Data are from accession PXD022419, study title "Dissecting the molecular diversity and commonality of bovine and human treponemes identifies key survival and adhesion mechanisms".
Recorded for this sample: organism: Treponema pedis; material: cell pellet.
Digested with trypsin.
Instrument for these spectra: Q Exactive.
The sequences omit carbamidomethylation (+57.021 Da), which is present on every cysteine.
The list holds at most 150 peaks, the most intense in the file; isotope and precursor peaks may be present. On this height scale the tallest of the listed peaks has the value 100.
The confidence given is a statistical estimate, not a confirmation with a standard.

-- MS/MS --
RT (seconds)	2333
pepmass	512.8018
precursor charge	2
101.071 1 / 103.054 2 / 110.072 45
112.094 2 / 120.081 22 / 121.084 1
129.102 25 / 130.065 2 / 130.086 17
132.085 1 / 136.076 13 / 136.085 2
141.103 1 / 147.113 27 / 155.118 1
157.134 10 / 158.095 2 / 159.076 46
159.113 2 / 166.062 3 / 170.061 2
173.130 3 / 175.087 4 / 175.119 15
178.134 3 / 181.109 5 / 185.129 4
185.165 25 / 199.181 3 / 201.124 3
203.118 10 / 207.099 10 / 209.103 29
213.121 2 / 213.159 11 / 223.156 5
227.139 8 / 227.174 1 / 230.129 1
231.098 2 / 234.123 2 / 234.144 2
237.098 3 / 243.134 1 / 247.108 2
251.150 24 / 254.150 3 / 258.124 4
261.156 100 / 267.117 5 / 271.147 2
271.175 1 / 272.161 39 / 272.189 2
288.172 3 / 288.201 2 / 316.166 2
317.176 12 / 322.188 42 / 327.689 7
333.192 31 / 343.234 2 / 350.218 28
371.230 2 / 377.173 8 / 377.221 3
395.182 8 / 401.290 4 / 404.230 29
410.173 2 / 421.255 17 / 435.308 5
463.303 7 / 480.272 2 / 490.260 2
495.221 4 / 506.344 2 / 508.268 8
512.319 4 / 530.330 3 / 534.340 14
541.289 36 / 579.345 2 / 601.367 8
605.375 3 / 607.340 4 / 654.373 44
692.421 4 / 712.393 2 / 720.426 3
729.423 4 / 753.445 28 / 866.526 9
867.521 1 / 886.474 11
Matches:
1. SALVLHAWK (confidence 99%)
Formula: C49H77N13O11
Theoretical neutral mass: 1023.5866 Da
Error: +2.4 ppm
Explained intensity: 52%
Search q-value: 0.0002
Protein match: Peptidase S9 prolyl oligopeptidase (TPE_0725, S6A342)
Location: 123-131
Measured neutral mass: 1023.589 Da
Order taken from the database: S1-A2
Labelled peaks:
  110.07 imm. H
  129.10 y1-H2O
  130.09 y1-NH3
  147.11 y1
  159.08 b2
  254.15 b3-H2O
  271.15 y4++
  272.16 b3
  316.17 y2-NH3
  322.19 internal LHA
  327.69 y5++
  333.19 y2
  343.23 a4
  350.22 internal VLH
  371.23 b4
  377.22 y6++
  395.18 internal HAW
  404.23 y3
  421.26 internal VLHA
  463.30 internal LVLH
  508.27 internal LHAW
  541.29 y4
  654.37 y5
  753.45 y6
  866.53 y7